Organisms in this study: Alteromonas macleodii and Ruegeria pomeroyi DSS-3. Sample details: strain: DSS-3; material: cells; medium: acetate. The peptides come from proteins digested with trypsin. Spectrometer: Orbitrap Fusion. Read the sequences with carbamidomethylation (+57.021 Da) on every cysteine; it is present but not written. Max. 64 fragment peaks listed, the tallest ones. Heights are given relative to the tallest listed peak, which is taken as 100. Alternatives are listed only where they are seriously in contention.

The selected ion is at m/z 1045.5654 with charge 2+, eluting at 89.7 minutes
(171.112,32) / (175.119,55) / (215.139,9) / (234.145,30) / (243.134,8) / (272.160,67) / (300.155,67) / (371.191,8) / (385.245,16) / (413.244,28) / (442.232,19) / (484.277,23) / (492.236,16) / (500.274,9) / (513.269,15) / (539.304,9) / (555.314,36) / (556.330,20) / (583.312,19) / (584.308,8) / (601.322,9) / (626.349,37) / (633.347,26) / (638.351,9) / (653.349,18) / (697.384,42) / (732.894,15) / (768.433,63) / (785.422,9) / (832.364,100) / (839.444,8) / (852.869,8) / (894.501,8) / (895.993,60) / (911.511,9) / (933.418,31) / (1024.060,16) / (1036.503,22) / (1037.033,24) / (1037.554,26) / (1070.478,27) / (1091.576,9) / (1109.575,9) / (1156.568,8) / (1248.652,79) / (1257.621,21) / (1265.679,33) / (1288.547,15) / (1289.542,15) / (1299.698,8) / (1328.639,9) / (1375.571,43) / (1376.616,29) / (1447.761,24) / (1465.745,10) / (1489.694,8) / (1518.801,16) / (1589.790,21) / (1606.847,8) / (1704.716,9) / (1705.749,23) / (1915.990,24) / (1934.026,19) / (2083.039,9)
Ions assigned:
y11-NH3: 1248.652
a3: 272.160
b3: 300.155
y17++: 895.993
y1: 175.119
b8: 697.384
b7: 626.349
b6: 555.314
y11: 1265.679
b2: 171.112
b4: 413.244
y11++: 633.347
y13-NH3: 1447.761
b19: 1915.990
precursor-NH3++: 1037.033
b5: 484.277
y4: 556.330
y5-NH3: 653.349
y14-NH3: 1518.801
a4: 385.245
y13++: 732.894
y4-NH3: 539.304
y8: 911.511
internal EI-CO: 215.139
internal EI: 243.134
y8-NH3: 894.501
y16++: 839.444
y15: 1606.847
Peptide: AVEIAAAAQPAWAAVNPQRR
ID confidence: almost certain
Other possibilities: nothing close
PTMs: none
Formula: C92H148N30O26
Calculated monoisotopic mass: 2089.1181 Da
Precursor mass error: -0.9 ppm
Intensity explained: 53%
Bond coverage: 11 of 19
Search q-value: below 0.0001
Species: Ruegeria pomeroyi
Order not fixed by the main ion series: A1-V2, P10-W12, A13-N16, P17-R19